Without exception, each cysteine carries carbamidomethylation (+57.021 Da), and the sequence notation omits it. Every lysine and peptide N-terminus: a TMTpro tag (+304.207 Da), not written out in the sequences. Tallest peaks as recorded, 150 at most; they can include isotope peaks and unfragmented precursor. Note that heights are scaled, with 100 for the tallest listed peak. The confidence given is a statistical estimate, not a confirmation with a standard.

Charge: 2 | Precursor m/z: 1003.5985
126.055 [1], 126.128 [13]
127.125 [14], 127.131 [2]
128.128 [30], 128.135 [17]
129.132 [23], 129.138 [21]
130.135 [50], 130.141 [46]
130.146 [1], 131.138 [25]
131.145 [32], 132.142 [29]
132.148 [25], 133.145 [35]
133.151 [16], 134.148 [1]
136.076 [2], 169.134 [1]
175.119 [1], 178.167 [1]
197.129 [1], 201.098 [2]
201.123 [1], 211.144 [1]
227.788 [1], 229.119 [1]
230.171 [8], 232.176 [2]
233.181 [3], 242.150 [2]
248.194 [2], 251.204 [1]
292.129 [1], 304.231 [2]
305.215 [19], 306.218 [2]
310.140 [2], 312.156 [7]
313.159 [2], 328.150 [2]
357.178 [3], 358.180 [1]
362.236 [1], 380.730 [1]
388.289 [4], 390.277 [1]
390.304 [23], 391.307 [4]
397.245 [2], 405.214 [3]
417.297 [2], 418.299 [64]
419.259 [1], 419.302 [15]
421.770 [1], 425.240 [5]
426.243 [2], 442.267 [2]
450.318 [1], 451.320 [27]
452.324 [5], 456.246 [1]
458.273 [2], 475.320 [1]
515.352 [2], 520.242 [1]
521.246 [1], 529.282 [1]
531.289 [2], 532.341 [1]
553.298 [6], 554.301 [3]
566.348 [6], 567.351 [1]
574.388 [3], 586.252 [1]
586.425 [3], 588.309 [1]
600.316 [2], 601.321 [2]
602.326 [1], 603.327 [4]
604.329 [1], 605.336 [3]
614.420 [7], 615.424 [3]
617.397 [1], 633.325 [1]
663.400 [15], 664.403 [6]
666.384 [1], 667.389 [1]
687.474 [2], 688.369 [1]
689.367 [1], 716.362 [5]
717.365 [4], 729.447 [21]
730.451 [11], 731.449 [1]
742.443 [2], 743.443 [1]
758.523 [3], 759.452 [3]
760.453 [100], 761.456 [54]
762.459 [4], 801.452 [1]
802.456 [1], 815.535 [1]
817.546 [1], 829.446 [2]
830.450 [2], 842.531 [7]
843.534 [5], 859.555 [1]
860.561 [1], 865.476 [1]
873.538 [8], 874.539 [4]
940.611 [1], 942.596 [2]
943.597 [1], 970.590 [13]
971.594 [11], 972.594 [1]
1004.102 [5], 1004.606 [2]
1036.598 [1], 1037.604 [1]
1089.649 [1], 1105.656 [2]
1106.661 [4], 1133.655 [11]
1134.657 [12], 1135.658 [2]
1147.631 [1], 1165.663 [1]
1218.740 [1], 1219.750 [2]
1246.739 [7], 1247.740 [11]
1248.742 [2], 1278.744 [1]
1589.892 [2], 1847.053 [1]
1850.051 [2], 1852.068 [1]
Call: LPVDLQYLPPDK [0.99]
Chemical formula: C82[13C]14H154N16[15N]4O25 | Share of listed intensity explained: 88% | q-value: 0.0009 | From protein: Protein HGH1 homolog (HGH1, Q9BTY7) | Position in protein: 266-277 | Observed mass: 2005.182 Da
Marked peaks: 126.128 [tag reporter]; 127.125 [tag reporter]; 127.131 [tag reporter]; 128.128 [tag reporter]; 128.135 [tag reporter]; 129.132 [tag reporter]; 129.138 [tag reporter]; 130.135 [tag reporter]; 130.141 [tag reporter]; 130.146 [tag reporter]; 131.138 [tag reporter]; 131.145 [tag reporter]; 132.142 [tag reporter]; 132.148 [tag reporter]; 133.145 [tag reporter]; 133.151 [tag reporter]; 134.148 [tag reporter]; 136.076 [imm Y]; 169.134 [internal-PV-CO]; 197.129 [internal-PV]; 201.123 [internal-DL-CO]; 211.144 [internal-LP]; 229.119 [internal-DL]; 242.150 [internal-LQ]; 292.129 [internal-QY]; 305.215 [whole tag]; 306.218 [whole tag isotope]; 310.140 [internal-PPD]; 312.156 [internal-PVD]; 313.159 [internal-PVD isotope]; 357.178 [internal-DLQ]; 358.180 [internal-DLQ isotope]; 390.304 [a1]; 391.307 [a1 isotope]; 405.214 [internal-LQY]; 418.299 [b1]; 419.302 [b1 isotope]; 425.240 [internal-PVDL]; 426.243 [internal-PVDL isotope]; 451.320 [y1]; 452.324 [y1 isotope]; 456.246 [internal-VDLQ]; 515.352 [b2]; 520.242 [internal-DLQY]; 553.298 [internal-PVDLQ]; 554.301 [internal-PVDLQ isotope]; 566.348 [y2]; 567.351 [y2 isotope]; 586.425 [a3]; 614.420 [b3]; 615.424 [b3 isotope]; 663.400 [y3]; 664.403 [y3 isotope]; 688.369 [y9-NH3++]; 716.362 [internal-PVDLQY]; 717.365 [internal-PVDLQY isotope]; 729.447 [b4]; 730.451 [b4 isotope]; 731.449 [b4 2nd isotope]; 742.443 [y4-H2O]; 743.443 [y4-H2O isotope]; 760.453 [y4]; 761.456 [y4 isotope]; 762.459 [y4 2nd isotope]; 842.531 [b5]; 843.534 [b5 isotope]; 873.538 [y5]; 874.539 [y5 isotope]; 942.596 [a6]; 943.597 [a6 isotope]; 970.590 [b6]; 971.594 [b6 isotope]; 972.594 [b6 2nd isotope]; 1036.598 [y6]; 1037.604 [y6 isotope]; 1105.656 [a7]; 1133.655 [b7]; 1134.657 [b7 isotope]; 1135.658 [b7 2nd isotope]; 1147.631 [y7-NH3]; 1218.740 [a8]; 1246.739 [b8]

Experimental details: The sample: organism: Homo sapiens; influenza A virus; strain: A549; material: cells; fraction: F14. Proteolytic enzyme: trypsin. The method of fragmentation was HCD.